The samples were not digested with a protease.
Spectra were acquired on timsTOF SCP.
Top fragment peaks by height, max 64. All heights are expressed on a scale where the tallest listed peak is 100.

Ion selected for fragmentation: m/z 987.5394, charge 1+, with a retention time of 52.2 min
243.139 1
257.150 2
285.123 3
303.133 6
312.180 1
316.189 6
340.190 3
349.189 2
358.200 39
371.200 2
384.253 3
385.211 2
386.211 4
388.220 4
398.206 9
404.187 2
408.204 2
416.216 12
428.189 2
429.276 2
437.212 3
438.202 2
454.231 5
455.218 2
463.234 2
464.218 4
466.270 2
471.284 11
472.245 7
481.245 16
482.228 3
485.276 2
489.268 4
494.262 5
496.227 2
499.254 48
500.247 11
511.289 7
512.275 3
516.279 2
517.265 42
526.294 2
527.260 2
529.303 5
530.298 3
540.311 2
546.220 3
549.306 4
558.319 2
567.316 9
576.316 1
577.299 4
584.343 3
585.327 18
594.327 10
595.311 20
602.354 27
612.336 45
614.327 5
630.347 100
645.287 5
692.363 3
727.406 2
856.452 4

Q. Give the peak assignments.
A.
- y3, 358.200
- y4, 471.284
- y5, 585.327
- b3, 316.189
- b5, 517.265
- b6, 630.347
- b7, 727.406
- b8, 856.452
- y2-H2O, 243.139
- y3-H2O, 340.190
- y5-H2O, 567.316
- b4-H2O, 385.211
- b5-H2O, 499.254
- b6-H2O, 612.336
- a5, 489.268
- a6, 602.354
- internal TSN-H2O, 285.123
- internal TSN, 303.133
- internal LTSN, 416.216
- internal NIPE, 454.231

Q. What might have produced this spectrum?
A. TLTSNIPEI, 99%